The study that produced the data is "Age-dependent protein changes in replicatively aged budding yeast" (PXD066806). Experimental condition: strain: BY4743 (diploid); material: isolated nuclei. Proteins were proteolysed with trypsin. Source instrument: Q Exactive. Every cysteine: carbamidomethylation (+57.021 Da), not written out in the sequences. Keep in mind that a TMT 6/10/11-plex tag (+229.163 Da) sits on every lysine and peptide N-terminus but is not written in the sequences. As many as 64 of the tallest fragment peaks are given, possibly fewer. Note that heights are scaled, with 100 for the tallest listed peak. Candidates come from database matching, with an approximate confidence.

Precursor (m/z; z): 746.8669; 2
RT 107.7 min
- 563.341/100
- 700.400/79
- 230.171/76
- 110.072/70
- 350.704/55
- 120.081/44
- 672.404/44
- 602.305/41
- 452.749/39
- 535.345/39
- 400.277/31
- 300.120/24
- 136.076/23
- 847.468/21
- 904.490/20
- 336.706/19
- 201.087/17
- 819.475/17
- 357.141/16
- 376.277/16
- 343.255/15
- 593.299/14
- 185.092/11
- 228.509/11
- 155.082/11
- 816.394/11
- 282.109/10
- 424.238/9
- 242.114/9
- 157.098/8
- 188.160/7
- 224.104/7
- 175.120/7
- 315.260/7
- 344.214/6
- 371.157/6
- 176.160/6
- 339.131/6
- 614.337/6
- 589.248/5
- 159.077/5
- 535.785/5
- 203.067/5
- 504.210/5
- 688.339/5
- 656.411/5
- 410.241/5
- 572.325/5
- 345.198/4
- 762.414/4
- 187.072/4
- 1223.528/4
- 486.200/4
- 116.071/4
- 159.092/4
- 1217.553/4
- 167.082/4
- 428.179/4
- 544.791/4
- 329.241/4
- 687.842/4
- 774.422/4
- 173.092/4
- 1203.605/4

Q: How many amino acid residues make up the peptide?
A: 12 amino acid residues.

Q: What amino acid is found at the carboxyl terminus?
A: Alanine [A].

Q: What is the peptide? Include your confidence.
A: LGYHFGPSDAEA
How sure: confident, 99%
Competing matches: none in contention

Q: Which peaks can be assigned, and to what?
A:
m/z 563.34: b3
m/z 700.40: b4
m/z 230.17: tag ion
m/z 110.07: imm H
m/z 120.08: imm F
m/z 672.40: a4
m/z 602.31: b9++
m/z 452.75: b6++
m/z 535.35: a3
m/z 400.28: b2
m/z 300.12: internal PSD
m/z 136.08: imm Y
m/z 847.47: b5
m/z 904.49: b6
m/z 201.09: y2-H2O
m/z 819.48: a5
m/z 357.14: internal GPSD
m/z 343.26: b1
m/z 593.30: b9-H2O++
m/z 185.09: internal PS
m/z 155.08: internal GP
m/z 282.11: internal PSD-H2O
m/z 242.11: internal GPS
m/z 157.10: internal PS-CO
m/z 224.10: internal GPS-H2O
m/z 315.26: a1
m/z 371.16: internal PSDA
m/z 589.25: y6
m/z 159.08: internal DA-CO
m/z 535.79: b8-H2O++
m/z 203.07: internal SD
m/z 187.07: internal DA
m/z 167.08: internal PS-H2O
m/z 544.79: b8++
m/z 1203.61: b9

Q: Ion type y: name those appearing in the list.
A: y6.

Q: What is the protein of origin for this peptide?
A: Protein MRH1 (MRH1, Q12117), residues 268 to 279.